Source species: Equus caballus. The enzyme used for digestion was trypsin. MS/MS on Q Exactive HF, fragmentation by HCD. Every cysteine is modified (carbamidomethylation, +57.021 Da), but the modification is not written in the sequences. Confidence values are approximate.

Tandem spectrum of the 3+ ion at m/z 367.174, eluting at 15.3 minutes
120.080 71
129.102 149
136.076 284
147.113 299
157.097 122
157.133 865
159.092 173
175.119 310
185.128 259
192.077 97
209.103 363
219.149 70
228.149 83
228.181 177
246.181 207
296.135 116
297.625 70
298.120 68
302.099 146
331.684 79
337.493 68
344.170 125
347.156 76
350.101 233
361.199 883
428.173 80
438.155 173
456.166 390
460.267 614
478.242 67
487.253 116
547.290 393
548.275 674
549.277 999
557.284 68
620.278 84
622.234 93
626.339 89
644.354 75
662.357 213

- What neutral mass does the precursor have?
  Take the m/z, subtract 1.00728, multiply what remains by 3, and you get 1098.500 Da.

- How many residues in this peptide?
  Its length is 9 residues.

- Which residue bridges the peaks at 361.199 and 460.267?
  Gap: 99.068 | Match: valine (V) | Residue mass: 99.068

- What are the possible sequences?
  AHSCPSVWR (0.99)

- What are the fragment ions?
  175.12,y1
361.20,y2
460.27,y3
644.35,y5
209.10,b2
296.14,b3
456.17,b4
344.17,y2-NH3
626.34,y5-H2O
438.16,b4-H2O
622.23,b6-H2O
428.17,a4
159.09,immonium W

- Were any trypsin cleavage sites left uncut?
  Zero missed sites.

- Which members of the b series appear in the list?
  b2, b3 and b4.

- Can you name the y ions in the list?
  y1, y2, y3 and y5.